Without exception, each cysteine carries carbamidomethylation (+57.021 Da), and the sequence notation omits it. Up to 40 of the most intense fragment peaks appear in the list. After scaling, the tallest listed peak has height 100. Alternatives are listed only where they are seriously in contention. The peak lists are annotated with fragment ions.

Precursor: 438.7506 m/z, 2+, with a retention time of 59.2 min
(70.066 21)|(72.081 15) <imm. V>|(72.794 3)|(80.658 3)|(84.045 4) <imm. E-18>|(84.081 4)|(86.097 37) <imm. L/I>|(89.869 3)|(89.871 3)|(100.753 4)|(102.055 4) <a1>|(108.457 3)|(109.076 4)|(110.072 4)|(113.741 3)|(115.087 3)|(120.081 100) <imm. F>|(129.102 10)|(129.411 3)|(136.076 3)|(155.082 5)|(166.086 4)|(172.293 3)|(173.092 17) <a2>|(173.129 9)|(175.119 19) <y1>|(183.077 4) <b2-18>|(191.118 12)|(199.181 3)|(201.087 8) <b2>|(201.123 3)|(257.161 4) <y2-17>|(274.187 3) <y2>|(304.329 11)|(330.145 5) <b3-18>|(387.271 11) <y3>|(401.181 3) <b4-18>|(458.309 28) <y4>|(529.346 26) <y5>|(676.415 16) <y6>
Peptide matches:
1) EAFAALVR (0.99)
Error: +0.2 ppm; Share of listed intensity explained: 71%; Bonds covered: 6 of 7; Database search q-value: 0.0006; Measured neutral mass: 875.487 Da

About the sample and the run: Digestion enzyme: trypsin. Run on Q Exactive.